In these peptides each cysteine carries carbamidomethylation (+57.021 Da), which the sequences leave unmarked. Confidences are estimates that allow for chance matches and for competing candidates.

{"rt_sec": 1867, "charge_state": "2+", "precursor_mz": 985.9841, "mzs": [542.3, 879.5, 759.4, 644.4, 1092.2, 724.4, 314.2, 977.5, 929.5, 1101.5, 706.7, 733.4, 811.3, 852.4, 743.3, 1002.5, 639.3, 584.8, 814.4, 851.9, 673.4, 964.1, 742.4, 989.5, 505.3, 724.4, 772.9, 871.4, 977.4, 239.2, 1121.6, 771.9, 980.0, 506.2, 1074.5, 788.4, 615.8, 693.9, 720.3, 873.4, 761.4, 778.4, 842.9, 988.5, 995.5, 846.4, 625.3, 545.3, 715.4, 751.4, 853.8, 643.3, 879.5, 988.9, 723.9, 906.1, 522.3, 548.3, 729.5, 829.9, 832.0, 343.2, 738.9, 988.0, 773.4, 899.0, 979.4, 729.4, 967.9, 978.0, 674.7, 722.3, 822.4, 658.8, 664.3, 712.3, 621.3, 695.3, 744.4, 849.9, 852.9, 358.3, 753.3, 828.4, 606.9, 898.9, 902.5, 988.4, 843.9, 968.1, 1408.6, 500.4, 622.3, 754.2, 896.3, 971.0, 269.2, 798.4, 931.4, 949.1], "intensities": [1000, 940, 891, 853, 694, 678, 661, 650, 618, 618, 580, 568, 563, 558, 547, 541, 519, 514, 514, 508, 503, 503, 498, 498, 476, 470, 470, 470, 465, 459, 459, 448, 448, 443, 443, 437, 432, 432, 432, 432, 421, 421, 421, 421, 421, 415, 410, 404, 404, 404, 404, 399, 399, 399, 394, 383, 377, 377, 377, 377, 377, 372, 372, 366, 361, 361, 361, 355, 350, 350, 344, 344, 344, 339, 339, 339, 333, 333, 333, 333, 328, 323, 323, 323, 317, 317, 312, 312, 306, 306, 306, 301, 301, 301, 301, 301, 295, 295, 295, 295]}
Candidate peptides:
  SPEDLTVKVQDDFVEIH (0.98)
PTMs: none
Chemical formula: C87H135N21O31
Error: -4.9 ppm
Backbone bonds with an ion: 10 of 16
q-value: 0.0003
Source protein: Alpha-crystallin A chain (CRYAA, P02489)
Organism: Homo sapiens
Identified fragments: 269.2 is y_2, 314.2 is b_3, 542.3 is b_5, 625.3 is b_6-H2O, 643.3 is b_6, 644.4 is y_5, 715.4 is y_12^2, 724.4 is b_7-H2O, 742.4 is b_7, 759.4 is y_6, 771.9 is y_13^2, 1002.5 is y_8, 1101.5 is y_9

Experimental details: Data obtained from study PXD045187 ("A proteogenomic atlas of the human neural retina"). This one is from Homo sapiens. Recorded for this sample: material: neural retina; clinical group: healthy (no visual impairment). For digestion, chymotrypsin was used. MS instrument: timsTOF Pro 2. Low-resolution MS/MS; allow 0.5 m/z on fragment masses.